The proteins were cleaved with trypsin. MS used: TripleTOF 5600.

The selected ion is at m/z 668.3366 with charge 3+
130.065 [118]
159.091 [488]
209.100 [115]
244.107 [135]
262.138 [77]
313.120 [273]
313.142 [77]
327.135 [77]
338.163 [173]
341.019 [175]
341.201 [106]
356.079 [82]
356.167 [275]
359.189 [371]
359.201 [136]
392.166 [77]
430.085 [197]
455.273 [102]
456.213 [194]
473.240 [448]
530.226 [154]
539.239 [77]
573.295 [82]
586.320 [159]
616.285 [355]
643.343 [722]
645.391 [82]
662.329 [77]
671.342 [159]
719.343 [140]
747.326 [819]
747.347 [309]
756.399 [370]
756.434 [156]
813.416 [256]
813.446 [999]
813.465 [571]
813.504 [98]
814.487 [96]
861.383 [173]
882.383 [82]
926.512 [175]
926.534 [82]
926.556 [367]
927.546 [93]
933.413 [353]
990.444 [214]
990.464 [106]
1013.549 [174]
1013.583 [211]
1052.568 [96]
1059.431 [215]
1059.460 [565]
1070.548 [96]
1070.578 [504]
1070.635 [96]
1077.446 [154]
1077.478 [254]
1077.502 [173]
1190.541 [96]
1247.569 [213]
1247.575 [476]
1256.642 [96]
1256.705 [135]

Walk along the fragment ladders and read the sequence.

The neutral mass calculated from the precursor m/z 668.3366 and charge 3+ is 2001.988 Da.

y series, C-terminal end first, starting from the mass of water plus a proton (19.018):
y2 262.138: +243.120 = possibly D + K, or G + W, or R + S (order not shown)
y3 359.189: +97.051 = P
y4 473.240: +114.051 = N
y5 586.320: +113.080 = L/I
y6 643.343: +57.023 = G
y7 756.434: +113.091 = L/I
y8 813.446: +57.012 = G
y9 926.534: +113.088 = L/I
y10 1013.549: +87.015 = S
y11 1070.578: +57.029 = G
y12 1256.642: +186.064 = W
Gap from the last y ion to MH+: 746.35 = a gap of unknown composition

b series, read from the N-terminus, starting from a proton (1.007):
b2 209.100: +208.093 = possibly A + H (order not shown)
b3 356.167: +147.067 = F
b5 616.285: +260.118 = possibly L/I + M(+15.99), or P + Y (order not shown)
b6 747.326: +131.041 = M
b7 933.413: +186.087 = W
b8 990.444: +57.031 = G
b10 1190.541: +200.097 = possibly A + E, or L/I + S, or T + V (order not shown)
b11 1247.569: +57.028 = G

Combined: [gap 208.093]F[gap 260.118]MWGSLGLGLNP[gap 243.120]. These steps give only the mass of each gap. L stands for leucine or isoleucine, which have the same mass.

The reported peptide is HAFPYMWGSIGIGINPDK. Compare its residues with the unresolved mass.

HA accounts for the 208.093 gap (calc. 208.096).
PY accounts for the 260.118 gap (calc. 260.116).
DK accounts for the 243.120 gap (calc. 243.122).
Total: 2001.977 Da calculated, 2001.988 Da from the precursor.

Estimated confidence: 0.99
Peak labels:
* 159.091 = imm W
* 209.100 = b2
* 244.107 = int(WG)
* 262.138 = y2
* 338.163 = b3-H2O
* 356.167 = b3
* 359.189 = y3
* 392.166 = int(PYM)
* 456.213 = y4-NH3
* 473.240 = y4
* 530.226 = b9-H2O++
* 539.239 = b9++
* 586.320 = y5
* 616.285 = b5
* 643.343 = y6
* 662.329 = parent-H2O+++
* 747.326 = b6
* 756.434 = y7
* 813.446 = y8
* 926.534 = y9
* 933.413 = b7
* 990.444 = b8
* 1013.549 = y10
* 1052.568 = y11-H2O
* 1059.460 = b9-H2O
* 1070.578 = y11
* 1077.446 = b9
* 1190.541 = b10
* 1247.569 = b11
* 1256.642 = y12